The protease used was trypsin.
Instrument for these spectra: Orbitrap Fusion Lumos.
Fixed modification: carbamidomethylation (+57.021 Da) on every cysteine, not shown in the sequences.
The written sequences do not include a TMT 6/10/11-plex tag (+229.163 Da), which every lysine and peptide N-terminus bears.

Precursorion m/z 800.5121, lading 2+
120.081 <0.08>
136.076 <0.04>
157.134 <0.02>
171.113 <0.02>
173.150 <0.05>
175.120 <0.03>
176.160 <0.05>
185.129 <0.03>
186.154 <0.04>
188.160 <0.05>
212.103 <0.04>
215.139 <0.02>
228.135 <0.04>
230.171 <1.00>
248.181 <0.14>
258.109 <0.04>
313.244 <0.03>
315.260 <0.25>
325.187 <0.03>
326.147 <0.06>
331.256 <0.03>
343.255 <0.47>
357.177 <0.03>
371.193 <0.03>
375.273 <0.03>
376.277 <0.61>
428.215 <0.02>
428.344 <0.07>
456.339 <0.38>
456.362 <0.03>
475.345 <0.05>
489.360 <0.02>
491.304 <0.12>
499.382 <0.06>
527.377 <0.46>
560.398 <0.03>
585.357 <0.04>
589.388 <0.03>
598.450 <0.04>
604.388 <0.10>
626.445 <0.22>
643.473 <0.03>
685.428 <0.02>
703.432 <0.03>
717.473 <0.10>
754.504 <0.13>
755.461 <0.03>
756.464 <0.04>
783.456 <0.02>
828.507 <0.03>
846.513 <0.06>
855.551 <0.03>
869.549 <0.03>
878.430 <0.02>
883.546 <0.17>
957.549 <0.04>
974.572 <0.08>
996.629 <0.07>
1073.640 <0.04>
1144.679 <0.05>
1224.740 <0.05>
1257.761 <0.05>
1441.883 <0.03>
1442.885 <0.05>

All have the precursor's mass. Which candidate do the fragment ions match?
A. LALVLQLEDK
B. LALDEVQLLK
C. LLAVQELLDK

C - LLAVQELLDK. The b and y ions that match come to 9 for A, 7 for B and 17 for C.

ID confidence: 99%
Fragment assignments: 376.277 (y1+); 491.304 (y2+); 604.388 (y3+); 717.473 (y4+); 846.513 (y5+); 974.572 (y6+); 1073.640 (y7+); 1144.679 (y8+); 1257.761 (y9+); 343.255 (b1+); 456.339 (b2+); 527.377 (b3+); 626.445 (b4+); 754.504 (b5+); 883.546 (b6+); 996.629 (b7+); 1224.740 (b9+); 828.507 (y5-H2O+); 957.549 (y6-NH3+); 315.260 (a1+); 428.344 (a2+); 499.382 (a3+); 598.450 (a4+); 855.551 (a6+); 157.134 (internal-LA-CO); 171.113 (internal-AV); 185.129 (internal-LA); 228.135 (internal-VQ); 258.109 (internal-QE); 357.177 (internal-VQE); 371.193 (internal-QEL); 428.215 (internal-AVQE); 230.171 (tag ion)